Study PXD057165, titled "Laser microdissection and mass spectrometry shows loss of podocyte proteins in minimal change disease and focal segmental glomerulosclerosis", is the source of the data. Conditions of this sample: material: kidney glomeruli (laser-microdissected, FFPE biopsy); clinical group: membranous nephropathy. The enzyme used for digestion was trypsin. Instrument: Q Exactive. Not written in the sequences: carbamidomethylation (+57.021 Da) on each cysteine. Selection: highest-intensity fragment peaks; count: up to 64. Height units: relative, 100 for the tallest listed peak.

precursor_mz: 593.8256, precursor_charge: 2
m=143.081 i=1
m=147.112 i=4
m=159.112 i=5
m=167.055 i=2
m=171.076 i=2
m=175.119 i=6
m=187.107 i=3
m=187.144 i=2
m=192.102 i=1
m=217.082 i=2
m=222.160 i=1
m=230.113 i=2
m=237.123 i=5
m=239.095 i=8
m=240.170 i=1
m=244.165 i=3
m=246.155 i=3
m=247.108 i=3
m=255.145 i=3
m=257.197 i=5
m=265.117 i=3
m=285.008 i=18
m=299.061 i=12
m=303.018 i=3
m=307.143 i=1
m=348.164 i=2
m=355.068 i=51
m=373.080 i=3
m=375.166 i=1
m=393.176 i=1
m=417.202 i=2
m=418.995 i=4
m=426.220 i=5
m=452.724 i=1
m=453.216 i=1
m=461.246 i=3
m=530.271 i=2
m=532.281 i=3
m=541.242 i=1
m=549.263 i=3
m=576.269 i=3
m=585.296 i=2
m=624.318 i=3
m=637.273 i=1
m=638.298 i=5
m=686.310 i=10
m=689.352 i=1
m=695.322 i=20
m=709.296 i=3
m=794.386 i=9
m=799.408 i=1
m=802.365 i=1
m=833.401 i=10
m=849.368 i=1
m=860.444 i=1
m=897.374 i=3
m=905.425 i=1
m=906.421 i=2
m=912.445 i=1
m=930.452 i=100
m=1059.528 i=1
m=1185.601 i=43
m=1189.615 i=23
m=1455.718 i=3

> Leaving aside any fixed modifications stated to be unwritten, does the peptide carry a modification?
No, none.

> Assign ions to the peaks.
y1+ at 147.112, y2+ at 307.143, y5+ at 637.273, y7+ at 833.401, y7++ at 417.202, y8+ at 930.452, b2+ at 257.197, b2-NH3+ at 240.170, PPVCAV internal at 624.318

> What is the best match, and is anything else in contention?
KKPPVCAVCK
Confidence: 95%

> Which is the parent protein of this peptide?
Tensin-2 (TNS2, Q63HR2), residues 41 to 50.

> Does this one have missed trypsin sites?
Cleavage did not occur after K1; the total is 1.

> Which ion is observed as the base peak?
The annotation at m/z 930.452 is y8+, which stands for the last 8 residues (PPVCAVCK), charge 1+.

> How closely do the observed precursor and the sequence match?
Since the calculated m/z is 593.8254, the error works out to +0.4 ppm.